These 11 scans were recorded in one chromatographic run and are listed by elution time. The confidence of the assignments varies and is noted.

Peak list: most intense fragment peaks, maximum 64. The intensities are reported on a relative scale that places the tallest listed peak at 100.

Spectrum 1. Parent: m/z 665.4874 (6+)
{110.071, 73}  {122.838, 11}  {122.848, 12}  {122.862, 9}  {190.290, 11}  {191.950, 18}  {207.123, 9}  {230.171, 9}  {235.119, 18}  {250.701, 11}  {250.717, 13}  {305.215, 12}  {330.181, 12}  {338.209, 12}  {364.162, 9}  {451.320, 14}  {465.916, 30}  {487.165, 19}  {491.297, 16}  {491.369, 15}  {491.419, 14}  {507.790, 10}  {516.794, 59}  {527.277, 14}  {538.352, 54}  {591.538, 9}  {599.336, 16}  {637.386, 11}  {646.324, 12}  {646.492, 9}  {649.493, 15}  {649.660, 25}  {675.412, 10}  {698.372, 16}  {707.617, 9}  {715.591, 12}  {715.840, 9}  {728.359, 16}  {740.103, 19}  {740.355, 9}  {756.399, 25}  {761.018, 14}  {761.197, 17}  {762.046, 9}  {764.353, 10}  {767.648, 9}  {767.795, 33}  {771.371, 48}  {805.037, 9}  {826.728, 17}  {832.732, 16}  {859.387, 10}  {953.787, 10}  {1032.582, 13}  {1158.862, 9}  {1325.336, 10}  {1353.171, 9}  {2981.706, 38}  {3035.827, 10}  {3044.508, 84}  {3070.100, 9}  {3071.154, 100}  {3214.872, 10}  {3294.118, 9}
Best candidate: [TMTpro]-EK[TMTpro]DTDSTGS[Phospho]PDRDGMQPSPHEPPYHSK[TMTpro] (prob. 0.60); else [TMTpro]-EK[TMTpro]DTDS[Phospho]TGSPDRDGMQPSPHEPPYHSK[TMTpro] (prob. 0.15); else [TMTpro]-EK[TMTpro]DTDST[Phospho]GSPDRDGMQPSPHEPPYHSK[TMTpro] (prob. 0.05); else [TMTpro]-EK[TMTpro]DTDSTGSPDRDGMQPS[Phospho]PHEPPYHSK[TMTpro] (prob. 0.05)
Localization is not certain.
Assigned peaks for the first candidate: 110.071 (imm H), 305.215 (intact tag), 338.209 (y3^2), 364.162 (internal PHE), 451.320 (y1), 465.916 (y9^3), 491.297 (b3^2), 507.790 (y6-18^2), 516.794 (y6^2), 527.277 (y11^3), 538.352 (y2), 599.336 (b5^2), 675.412 (y3), 698.372 (y9^2), 756.399 (b9-98^2), 761.018 (b15^3), 1032.582 (y6)

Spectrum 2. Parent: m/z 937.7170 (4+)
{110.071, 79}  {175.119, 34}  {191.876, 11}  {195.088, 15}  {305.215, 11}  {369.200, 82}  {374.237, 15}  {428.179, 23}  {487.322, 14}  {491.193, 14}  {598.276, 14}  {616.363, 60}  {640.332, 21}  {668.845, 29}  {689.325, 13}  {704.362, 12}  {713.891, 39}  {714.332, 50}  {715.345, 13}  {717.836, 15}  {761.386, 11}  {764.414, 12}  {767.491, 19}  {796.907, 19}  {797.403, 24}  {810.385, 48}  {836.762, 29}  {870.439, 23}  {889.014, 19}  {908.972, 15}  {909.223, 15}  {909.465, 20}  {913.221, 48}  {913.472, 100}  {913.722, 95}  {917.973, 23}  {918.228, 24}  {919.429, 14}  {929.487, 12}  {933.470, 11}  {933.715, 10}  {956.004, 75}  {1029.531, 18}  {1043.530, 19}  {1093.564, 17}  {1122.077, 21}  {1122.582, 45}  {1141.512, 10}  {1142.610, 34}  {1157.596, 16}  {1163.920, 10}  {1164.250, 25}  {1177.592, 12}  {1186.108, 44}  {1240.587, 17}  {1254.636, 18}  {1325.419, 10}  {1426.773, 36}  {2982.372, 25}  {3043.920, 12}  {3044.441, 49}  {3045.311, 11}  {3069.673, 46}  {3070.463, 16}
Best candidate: [TMTpro]-S[Phospho]LEPSENVHGAGGAFPASQTPSK[TMTpro]PASADGHR (prob. 0.99)
Modifications: a TMTpro tag on the N-terminus, phosphorylation on S1 and a TMTpro tag on K23 | Chemical formula: C145[13C]14H250N43[15N]4O55P | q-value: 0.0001
Assigned peaks: 110.071 (imm H), 175.119 (y1), 195.088 (internal HG), 305.215 (intact tag), 369.200 (y3), 428.179 (internal PSEN), 487.322 (b2-98), 616.363 (b3-98), 640.332 (b9-98^2), 668.845 (b10-98^2), 689.325 (b9^2), 704.362 (b11-98^2), 713.891 (y11^2), 717.836 (b10^2), 761.386 (b13-98^2), 764.414 (y12^2), 796.907 (b14-98^2), 797.403 (b14-98^2+i), 810.385 (y8), 836.762 (y23^3), 870.439 (b15-98^2), 913.221 (prec-98^4), 913.472 (prec-98^4+i), 913.722 (prec-98^4+2i), 919.429 (b15^2), 929.487 (b6-98), 956.004 (y16^2), 1029.531 (y17^2), 1043.530 (b7-98), 1093.564 (y19^2), 1122.077 (y20^2), 1122.582 (y20^2+i), 1141.512 (b7), 1142.610 (b8-98), 1157.596 (y21^2), 1177.592 (y22-17^2), 1186.108 (y22^2), 1240.587 (b8), 1254.636 (y23^2), 1426.773 (y11)

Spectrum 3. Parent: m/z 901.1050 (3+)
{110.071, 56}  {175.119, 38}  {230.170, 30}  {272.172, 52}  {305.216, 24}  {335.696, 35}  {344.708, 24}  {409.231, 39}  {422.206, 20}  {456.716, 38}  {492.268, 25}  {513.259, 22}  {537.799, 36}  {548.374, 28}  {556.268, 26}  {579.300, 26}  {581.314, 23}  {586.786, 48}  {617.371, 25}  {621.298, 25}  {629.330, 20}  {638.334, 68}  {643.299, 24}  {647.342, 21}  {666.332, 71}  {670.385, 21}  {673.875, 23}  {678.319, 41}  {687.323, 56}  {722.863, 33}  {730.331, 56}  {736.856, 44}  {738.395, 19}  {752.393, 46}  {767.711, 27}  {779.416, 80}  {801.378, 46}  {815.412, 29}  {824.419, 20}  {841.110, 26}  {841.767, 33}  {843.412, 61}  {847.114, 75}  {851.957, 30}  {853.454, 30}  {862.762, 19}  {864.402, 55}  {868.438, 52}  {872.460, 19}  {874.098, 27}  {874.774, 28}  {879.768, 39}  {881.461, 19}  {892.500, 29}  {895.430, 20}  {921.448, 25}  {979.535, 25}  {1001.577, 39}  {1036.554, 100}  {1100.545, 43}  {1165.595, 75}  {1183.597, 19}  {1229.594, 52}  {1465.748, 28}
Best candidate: [TMTpro]-RSS[Phospho]AGSLESNVEGSIISSPHM[Oxidation]R (prob. 0.50); else [TMTpro]-RS[Phospho]SAGSLESNVEGSIISSPHM[Oxidation]R (prob. 0.45)
Localization is not certain.
Assigned peaks for the first candidate: 110.071 (imm H), 175.119 (y1), 305.216 (intact tag), 344.708 (b4-98^2), 422.206 (b5^2), 456.716 (b6-18^2), 492.268 (y4-64), 513.259 (b7-18^2), 537.799 (b8-98^2), 556.268 (y4), 579.300 (y5-64), 581.314 (b9-98^2), 586.786 (b8^2), 617.371 (b3-98), 621.298 (b9-18^2), 638.334 (b10-98^2), 643.299 (y5), 666.332 (y6-64), 678.319 (b10-18^2), 687.323 (b10^2), 730.331 (y6), 736.856 (b11^2), 752.393 (b12-98^2), 779.416 (y7-64), 801.378 (b12^2), 815.412 (a5), 824.419 (b14-98^2), 843.412 (b5), 864.402 (b14-18^2), 868.438 (prec-98^3), 879.768 (prec-64^3), 892.500 (y8-64), 895.430 (prec-17^3), 979.535 (y9-64), 1036.554 (y10-64), 1100.545 (y10), 1165.595 (y11-64), 1229.594 (y11), 1465.748 (y14-64)

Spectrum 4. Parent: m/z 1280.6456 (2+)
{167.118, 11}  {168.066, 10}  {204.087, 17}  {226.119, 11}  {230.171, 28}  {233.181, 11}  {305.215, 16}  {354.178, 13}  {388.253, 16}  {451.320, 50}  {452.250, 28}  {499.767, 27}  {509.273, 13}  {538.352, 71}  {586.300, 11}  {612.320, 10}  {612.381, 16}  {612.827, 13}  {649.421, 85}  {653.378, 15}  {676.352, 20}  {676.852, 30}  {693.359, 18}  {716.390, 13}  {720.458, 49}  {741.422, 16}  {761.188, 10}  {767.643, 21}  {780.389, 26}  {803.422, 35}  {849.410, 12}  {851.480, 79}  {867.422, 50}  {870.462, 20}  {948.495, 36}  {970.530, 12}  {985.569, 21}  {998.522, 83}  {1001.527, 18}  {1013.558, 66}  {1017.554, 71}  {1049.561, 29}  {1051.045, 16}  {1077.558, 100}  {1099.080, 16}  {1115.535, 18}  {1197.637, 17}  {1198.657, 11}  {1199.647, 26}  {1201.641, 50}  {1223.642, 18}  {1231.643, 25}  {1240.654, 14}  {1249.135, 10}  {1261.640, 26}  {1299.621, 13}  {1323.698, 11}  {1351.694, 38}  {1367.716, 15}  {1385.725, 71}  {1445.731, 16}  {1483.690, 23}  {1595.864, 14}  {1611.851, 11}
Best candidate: [TMTpro]-M[Oxidation]GPSSSPIPSPSPS[Phospho]PTDSK[TMTpro] (prob. 0.90)
Modifications: a TMTpro tag on the N-terminus, oxidation on M1, phosphorylation on S14 and a TMTpro tag on K19 | Chemical formula: C94[13C]14H177N22[15N]4O40PS | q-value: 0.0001
Assigned peaks: 305.215 (intact tag), 451.320 (y1), 452.250 (b1), 509.273 (b2), 538.352 (y2), 653.378 (y3), 693.359 (b4), 716.390 (b5-64), 780.389 (b5), 803.422 (b6-64), 849.410 (b6-18), 851.480 (y5), 867.422 (b6), 1013.558 (b8-64), 1017.554 (y7-98), 1049.561 (a8), 1077.558 (b8), 1115.535 (y7), 1197.637 (b10-64), 1201.641 (y9-98), 1231.643 (prec-98^2), 1261.640 (b10), 1299.621 (y9), 1385.725 (y11-98), 1445.731 (b12), 1483.690 (y11), 1595.864 (y13-98)

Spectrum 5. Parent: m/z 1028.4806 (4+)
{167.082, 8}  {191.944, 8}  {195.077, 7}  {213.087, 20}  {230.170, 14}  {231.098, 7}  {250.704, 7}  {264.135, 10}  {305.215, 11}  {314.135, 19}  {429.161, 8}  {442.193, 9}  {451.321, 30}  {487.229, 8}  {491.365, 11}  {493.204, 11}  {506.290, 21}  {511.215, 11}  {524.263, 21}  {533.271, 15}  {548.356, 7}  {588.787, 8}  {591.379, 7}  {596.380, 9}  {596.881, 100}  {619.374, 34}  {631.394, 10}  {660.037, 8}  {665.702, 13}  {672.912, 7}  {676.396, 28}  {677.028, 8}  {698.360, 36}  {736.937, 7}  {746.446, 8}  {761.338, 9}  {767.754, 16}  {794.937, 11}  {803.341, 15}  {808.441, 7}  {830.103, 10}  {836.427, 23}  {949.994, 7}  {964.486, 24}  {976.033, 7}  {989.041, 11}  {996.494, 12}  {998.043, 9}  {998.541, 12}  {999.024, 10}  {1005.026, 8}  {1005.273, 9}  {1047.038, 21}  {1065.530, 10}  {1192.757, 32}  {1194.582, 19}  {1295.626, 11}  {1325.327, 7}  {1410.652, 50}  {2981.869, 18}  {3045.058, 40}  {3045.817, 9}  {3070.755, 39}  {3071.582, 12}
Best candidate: [TMTpro]-GGSLGC[Carbamidomethyl]QTETDPDTQS[Phospho]PPYM[Oxidation]GATS[Phospho]PPK[TMTpro]DK[TMTpro] (prob. 0.90); else [TMTpro]-GGSLGC[Carbamidomethyl]QTETDPDT[Phospho]QSPPYM[Oxidation]GATS[Phospho]PPK[TMTpro]DK[TMTpro] (prob. 0.05)
Localization is not certain.
Modifications: a TMTpro tag on the N-terminus, carbamidomethylation on C6, phosphorylation on S16, oxidation on M20, phosphorylation on S24, a TMTpro tag on K27 and a TMTpro tag on K29 | Chemical formula: C149[13C]21H273N37[15N]6O65P2S2 | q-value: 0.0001
Assigned peaks for the first candidate: 213.087 (internal DP), 231.098 (internal TE), 305.215 (intact tag), 314.135 (internal TDP), 429.161 (internal TDPD), 442.193 (internal PDTQ), 451.321 (y1), 506.290 (b3), 548.356 (y4^2), 591.379 (a4), 596.881 (y5^2), 619.374 (b4), 631.394 (y6-98^2), 676.396 (b5), 698.360 (y13^3), 794.937 (y9^2), 836.427 (b6), 964.486 (b7), 998.043 (y13-98^2), 998.541 (y13-98^2+i), 1047.038 (y13^2), 1065.530 (b8), 1192.757 (y5), 1194.582 (b9), 1295.626 (b10), 1410.652 (b11)

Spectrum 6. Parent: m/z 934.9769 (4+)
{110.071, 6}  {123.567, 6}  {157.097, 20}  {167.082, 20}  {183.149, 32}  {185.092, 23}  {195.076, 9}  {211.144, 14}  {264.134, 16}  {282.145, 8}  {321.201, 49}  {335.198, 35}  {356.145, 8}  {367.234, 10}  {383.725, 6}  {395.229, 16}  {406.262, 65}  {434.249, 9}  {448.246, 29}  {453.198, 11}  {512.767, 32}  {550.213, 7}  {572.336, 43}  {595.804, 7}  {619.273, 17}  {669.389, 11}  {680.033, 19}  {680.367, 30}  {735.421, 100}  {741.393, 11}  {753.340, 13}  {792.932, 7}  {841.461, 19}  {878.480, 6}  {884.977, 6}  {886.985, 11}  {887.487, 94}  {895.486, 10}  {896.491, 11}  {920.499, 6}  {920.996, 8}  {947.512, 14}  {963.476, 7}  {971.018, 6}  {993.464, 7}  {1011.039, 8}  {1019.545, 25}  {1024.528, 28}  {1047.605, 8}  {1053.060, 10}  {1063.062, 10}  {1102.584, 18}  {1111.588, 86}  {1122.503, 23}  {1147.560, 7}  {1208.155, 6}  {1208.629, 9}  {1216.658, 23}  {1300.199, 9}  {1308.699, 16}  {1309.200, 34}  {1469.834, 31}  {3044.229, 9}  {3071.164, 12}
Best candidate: [TMTpro]-TPS[Phospho]PPEEPSPLPSPTASPNHTLAPASPAPVRPR (prob. 0.90)
Modifications: a TMTpro tag on the N-terminus and phosphorylation on S3 | Chemical formula: C156[13C]7H260N43[15N]2O53P | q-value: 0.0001
Assigned peaks: 110.071 (imm H), 264.134 (internal PSP-18), 282.145 (internal PSP), 356.145 (internal PEE), 395.229 (internal PSPL), 406.262 (b1), 453.198 (internal PPEE), 572.336 (b3-98), 669.389 (b4-98), 735.421 (y14^2), 895.486 (b6-98), 993.464 (b6), 1024.528 (b7-98), 1047.605 (y10), 1102.584 (y22-17^2), 1122.503 (b7), 1469.834 (y14)

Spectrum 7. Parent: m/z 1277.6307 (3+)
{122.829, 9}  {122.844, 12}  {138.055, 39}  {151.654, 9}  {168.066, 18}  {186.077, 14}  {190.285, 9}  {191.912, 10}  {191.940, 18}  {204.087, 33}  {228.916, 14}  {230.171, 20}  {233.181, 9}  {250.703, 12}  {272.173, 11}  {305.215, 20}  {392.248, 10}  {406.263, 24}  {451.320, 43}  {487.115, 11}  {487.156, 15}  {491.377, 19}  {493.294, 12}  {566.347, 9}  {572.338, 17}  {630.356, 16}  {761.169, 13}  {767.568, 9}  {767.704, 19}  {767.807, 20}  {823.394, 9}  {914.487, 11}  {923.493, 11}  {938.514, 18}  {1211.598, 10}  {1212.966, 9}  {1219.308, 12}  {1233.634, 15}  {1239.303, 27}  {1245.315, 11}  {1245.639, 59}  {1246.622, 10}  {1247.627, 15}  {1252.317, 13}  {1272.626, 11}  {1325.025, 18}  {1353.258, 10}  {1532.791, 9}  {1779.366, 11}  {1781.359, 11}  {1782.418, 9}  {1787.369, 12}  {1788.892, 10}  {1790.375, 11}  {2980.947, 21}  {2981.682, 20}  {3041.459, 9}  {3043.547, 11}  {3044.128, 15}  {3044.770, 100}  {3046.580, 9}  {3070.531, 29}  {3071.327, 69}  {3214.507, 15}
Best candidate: [TMTpro]-STHS[Phospho]STELLASMGSVDETK[TMTpro]ENGSVEDK[TMTpro] (prob. 0.30); else [TMTpro]-STHSS[Phospho]TELLASMGSVDETK[TMTpro]ENGSVEDK[TMTpro] (prob. 0.15); else [TMTpro]-STHSST[Phospho]ELLASMGSVDETK[TMTpro]ENGSVEDK[TMTpro] (prob. 0.05)
Localization is not certain.
Assigned peaks for the first candidate: 305.215 (intact tag), 392.248 (b1), 451.320 (y1), 493.294 (b2), 566.347 (y2), 630.356 (b3), 938.514 (y6)

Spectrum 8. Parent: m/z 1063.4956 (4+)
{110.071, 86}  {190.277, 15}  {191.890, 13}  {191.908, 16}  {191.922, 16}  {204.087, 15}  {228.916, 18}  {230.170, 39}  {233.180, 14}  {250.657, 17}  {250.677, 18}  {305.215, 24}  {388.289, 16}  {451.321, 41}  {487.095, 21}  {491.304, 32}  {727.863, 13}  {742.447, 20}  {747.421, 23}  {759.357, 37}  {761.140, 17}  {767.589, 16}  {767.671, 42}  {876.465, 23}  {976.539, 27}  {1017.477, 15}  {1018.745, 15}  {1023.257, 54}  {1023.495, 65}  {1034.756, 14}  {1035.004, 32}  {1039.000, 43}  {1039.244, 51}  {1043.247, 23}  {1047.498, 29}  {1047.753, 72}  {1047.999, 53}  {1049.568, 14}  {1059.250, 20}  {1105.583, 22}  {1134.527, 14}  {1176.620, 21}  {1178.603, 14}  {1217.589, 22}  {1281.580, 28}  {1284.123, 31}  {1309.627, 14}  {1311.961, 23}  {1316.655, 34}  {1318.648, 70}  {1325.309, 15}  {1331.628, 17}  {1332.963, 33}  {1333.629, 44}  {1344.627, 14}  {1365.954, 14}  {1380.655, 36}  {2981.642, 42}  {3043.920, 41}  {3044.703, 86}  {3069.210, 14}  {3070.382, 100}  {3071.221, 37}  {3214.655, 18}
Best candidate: [TMTpro]-AELEEM[Oxidation]EEVHPS[Phospho]DEEEEETK[TMTpro]AESFYQK[TMTpro] (prob. 0.55); else [TMTpro]-AELEEM[Oxidation]EEVHPSDEEEEET[Phospho]K[TMTpro]AESFYQK[TMTpro] (prob. 0.35)
Localization is not certain.
Assigned peaks for the first candidate: 110.071 (imm H), 305.215 (intact tag), 451.321 (y1), 742.447 (y3), 747.421 (b4), 759.357 (b10^2), 876.465 (b5), 976.539 (y5), 1023.495 (b6), 1039.000 (prec-98^4), 1039.244 (prec-98^4+i), 1047.498 (prec-64^4), 1047.753 (prec-64^4+i), 1047.999 (prec-64^4+2i), 1059.250 (prec-17^4), 1105.583 (y6), 1134.527 (b7-18), 1176.620 (y7), 1217.589 (b8-64), 1281.580 (b8), 1316.655 (b9-64), 1318.648 (y17-98^2), 1380.655 (b9)

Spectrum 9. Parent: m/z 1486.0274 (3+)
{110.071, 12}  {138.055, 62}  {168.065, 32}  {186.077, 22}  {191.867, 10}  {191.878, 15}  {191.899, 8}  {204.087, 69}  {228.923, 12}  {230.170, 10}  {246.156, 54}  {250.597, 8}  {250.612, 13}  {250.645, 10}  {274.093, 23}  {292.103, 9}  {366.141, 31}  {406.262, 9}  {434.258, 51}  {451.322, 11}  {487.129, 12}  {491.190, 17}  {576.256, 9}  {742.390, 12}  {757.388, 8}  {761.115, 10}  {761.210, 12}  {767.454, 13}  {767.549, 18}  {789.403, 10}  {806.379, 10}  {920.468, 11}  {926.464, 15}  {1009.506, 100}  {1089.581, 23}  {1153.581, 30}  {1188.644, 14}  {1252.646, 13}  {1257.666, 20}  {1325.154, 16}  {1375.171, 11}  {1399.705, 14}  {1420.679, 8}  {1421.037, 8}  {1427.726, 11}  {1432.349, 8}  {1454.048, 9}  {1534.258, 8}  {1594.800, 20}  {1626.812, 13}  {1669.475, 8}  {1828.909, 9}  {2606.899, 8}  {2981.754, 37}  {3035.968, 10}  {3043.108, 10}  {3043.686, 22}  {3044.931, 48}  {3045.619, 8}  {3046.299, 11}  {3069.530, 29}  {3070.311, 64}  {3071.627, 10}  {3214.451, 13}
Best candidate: [TMTpro]-EPSGNHT[Phospho]PPQLS[Phospho]PSLSQSTYTTGGSLDVPHIIM[Oxidation]QGDAR (prob. 0.20); else [TMTpro]-EPSGNHT[Phospho]PPQLSPSLSQSTYTTGGS[Phospho]LDVPHIIM[Oxidation]QGDAR (prob. 0.10); else [TMTpro]-EPSGNHT[Phospho]PPQLSPSLSQS[Phospho]TYTTGGSLDVPHIIM[Oxidation]QGDAR (prob. 0.05); else [TMTpro]-EPSGNHT[Phospho]PPQLSPSLS[Phospho]QSTYTTGGSLDVPHIIM[Oxidation]QGDAR (prob. 0.05)
Localization is not certain.
Assigned peaks for the first candidate: 110.071 (imm H), 246.156 (y2), 406.262 (a1), 434.258 (b1), 789.403 (b5), 806.379 (y7), 926.464 (b6), 1009.506 (b7-98), 1089.581 (y10-64), 1153.581 (y10), 1188.644 (y11-64), 1252.646 (y11)

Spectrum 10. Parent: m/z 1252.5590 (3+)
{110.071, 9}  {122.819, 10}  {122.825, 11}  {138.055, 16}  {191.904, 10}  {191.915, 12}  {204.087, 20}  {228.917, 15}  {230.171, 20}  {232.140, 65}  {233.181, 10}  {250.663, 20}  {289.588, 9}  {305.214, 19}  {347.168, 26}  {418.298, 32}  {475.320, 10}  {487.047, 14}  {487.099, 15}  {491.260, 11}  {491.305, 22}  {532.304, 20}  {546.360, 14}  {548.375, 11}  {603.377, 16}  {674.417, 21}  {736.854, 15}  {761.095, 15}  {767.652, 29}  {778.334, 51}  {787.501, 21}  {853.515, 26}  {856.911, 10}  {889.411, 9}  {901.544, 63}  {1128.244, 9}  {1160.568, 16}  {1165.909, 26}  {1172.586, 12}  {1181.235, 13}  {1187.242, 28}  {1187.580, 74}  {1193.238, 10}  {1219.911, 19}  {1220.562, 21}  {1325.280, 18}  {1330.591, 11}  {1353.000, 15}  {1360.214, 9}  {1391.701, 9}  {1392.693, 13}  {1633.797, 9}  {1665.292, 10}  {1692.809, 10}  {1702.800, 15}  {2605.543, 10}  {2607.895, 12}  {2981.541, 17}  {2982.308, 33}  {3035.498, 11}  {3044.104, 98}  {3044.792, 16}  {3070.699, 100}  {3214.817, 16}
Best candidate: [TMTpro]-LGAGALNPGS[Phospho]YAS[Phospho]LEDTSDK[TMTpro]M[Oxidation]DGTASDDGR (prob. 0.25); else [TMTpro]-LGAGALNPGS[Phospho]YASLEDTS[Phospho]DK[TMTpro]M[Oxidation]DGTASDDGR (prob. 0.15); else [TMTpro]-LGAGALNPGS[Phospho]Y[Phospho]ASLEDTSDK[TMTpro]M[Oxidation]DGTASDDGR (prob. 0.15); else [TMTpro]-LGAGALNPGS[Phospho]YASLEDT[Phospho]SDK[TMTpro]M[Oxidation]DGTASDDGR (prob. 0.10)
Localization is not certain.
Assigned peaks for the first candidate: 232.140 (y2), 305.214 (intact tag), 347.168 (y3), 418.298 (b1), 475.320 (b2), 546.360 (b3), 603.377 (b4), 674.417 (b5), 736.854 (y11^2), 778.334 (y8), 787.501 (b6), 901.544 (b7), 1219.911 (prec-98^3)

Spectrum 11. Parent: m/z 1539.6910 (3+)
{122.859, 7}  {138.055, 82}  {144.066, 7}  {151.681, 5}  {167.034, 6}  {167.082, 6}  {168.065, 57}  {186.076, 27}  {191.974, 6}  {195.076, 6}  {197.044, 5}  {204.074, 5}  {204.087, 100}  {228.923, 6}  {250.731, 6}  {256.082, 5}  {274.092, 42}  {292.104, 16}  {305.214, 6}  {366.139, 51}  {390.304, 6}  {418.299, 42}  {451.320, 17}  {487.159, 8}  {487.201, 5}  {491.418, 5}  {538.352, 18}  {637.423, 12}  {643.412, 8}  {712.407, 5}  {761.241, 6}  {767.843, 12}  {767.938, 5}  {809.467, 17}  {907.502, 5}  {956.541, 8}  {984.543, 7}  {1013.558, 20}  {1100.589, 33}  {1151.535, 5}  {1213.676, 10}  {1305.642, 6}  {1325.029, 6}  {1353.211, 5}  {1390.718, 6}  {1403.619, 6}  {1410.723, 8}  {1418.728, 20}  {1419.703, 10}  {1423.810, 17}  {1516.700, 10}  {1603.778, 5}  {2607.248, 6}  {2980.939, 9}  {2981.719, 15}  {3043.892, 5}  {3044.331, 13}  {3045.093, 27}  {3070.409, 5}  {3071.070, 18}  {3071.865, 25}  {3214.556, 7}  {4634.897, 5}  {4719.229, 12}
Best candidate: [TMTpro]-LPQS[Phospho]GSQSSM[Oxidation]IPS[Phospho]PPEDDEEEDNDEPLLSGFGDVSK[TMTpro] (prob. 0.40); else [TMTpro]-LPQSGS[Phospho]QSSM[Oxidation]IPS[Phospho]PPEDDEEEDNDEPLLSGFGDVSK[TMTpro] (prob. 0.40); else [TMTpro]-LPQSGSQS[Phospho]SM[Oxidation]IPS[Phospho]PPEDDEEEDNDEPLLSGFGDVSK[TMTpro] (prob. 0.05)
Localization is not certain.
Assigned peaks for the first candidate: 305.214 (intact tag), 390.304 (a1), 418.299 (b1), 451.320 (y1), 538.352 (y2), 637.423 (y3), 643.412 (b3), 712.407 (y11^2), 809.467 (y5), 956.541 (y6), 984.543 (b7-98), 1013.558 (y7), 1100.589 (y8), 1151.535 (b8-18), 1213.676 (y9), 1305.642 (b10-98), 1403.619 (b10), 1418.728 (b11-98), 1423.810 (y11), 1516.700 (b11)

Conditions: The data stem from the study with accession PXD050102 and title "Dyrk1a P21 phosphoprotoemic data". The biological material was derived from Mus musculus. The sample: material: whole brain; time: postnatal day 21; extract: phosphopeptide immunoaffinity enrichment. Peptides were produced with trypsin as the protease. Recorded with HCD fragmentation (instrument: Orbitrap Fusion).